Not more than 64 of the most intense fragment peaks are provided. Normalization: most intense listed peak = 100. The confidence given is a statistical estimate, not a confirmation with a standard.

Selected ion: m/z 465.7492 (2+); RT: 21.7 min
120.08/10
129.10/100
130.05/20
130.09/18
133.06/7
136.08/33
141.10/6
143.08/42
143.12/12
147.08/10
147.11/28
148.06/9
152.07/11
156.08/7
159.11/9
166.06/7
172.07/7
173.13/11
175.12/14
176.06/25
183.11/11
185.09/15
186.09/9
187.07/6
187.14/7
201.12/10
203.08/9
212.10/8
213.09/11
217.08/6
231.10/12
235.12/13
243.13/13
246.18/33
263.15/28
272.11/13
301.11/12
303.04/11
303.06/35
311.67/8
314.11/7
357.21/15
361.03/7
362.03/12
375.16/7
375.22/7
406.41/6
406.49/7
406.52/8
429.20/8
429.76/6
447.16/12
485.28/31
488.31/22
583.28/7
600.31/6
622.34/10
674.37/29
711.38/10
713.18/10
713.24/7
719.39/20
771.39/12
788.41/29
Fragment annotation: 129.10: y1-H2O | 130.09: y1-NH3 | 143.08: b2 | 147.11: y1 | 246.18: y2 | 301.11: internal NGE | 357.21: y3-H2O | 375.22: y3 | 429.20: internal GELE | 488.31: y4 | 674.37: y6 | 771.39: y7-NH3 | 788.41: y7
Best hit: AANGELEVK
Estimated confidence: very strong, 99%
Mods: none
Chemical formula: C39H67N11O15
Precursor mass error: +2.2 ppm
Share of listed intensity explained: 37%
Bond coverage: 6 of 8
Protein: Keratin, type I cytoskeletal 19 (KRT19, P08727)
Residues: 103-111
Measured neutral mass: 929.484 Da
Termini: one end was not made by the enzyme

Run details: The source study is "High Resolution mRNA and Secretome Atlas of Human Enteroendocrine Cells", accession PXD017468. Sample from Homo sapiens. Sample details: material: organoid conditioned medium; treatment: forskolin; dose: 10 µM; time: 24 h secretion after 5 days differentiation; extract: 10 kDa filtrate, endogenous peptides. Protein digestion was performed with trypsin. Spectra were recorded on Q Exactive HF using HCD fragmentation.